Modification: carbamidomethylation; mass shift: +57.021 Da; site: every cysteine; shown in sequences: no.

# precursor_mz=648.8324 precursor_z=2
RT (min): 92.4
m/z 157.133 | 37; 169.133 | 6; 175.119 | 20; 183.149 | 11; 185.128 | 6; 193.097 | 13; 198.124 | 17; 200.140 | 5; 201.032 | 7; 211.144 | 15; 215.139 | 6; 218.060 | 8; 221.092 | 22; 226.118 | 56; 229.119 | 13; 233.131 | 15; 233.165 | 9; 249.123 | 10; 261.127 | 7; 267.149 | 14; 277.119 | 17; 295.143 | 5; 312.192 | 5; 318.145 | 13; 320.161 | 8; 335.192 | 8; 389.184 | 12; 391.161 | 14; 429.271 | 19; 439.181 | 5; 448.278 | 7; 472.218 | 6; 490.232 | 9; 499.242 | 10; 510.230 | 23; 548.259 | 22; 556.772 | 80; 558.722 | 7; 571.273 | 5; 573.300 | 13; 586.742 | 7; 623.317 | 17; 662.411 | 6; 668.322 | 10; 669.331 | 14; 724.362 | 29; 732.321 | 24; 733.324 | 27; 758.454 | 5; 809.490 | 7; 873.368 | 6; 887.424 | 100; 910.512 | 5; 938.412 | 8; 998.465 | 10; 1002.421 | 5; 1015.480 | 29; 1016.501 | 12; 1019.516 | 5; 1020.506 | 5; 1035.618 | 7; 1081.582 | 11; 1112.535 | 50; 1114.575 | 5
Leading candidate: AIPQYTLGYDR
Probability: 0.99
Chemical formula: C59H89N15O18
Calculated mass: 1295.6510 Da
Explained intensity: 61%
Bonds covered: 7 of 10
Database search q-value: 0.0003
Protein: Coproporphyrinogen III oxidase (hemG, O67814)
Protein positions: 377-387
Fragment ions:
175.12	y1
510.23	y4
623.32	y5
724.36	y6
887.42	y7
1015.48	y8
1112.54	y9
556.77	y9(2+)
185.13	b2
573.30	b5
998.47	y8-NH3
499.24	y8-H2O(2+)
548.26	y9-NH3(2+)
157.13	a2
183.15	internal IP-CO
193.10	internal GY-CO
198.12	internal PQ-CO
211.14	internal IP
215.14	internal TL
221.09	internal GY
226.12	internal PQ
389.18	internal PQY
490.23	internal PQYT

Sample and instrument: The sample comes from Aquifex aeolicus. The sample: strain: VF5; material: cells; medium: SME mineral medium with thiosulfate under H2/CO2; time: late exponential phase; extract: total protein extract (5% SDS), S-Trap digestion. Digestion protease: trypsin. How were the spectra acquired? On Q Exactive, using HCD.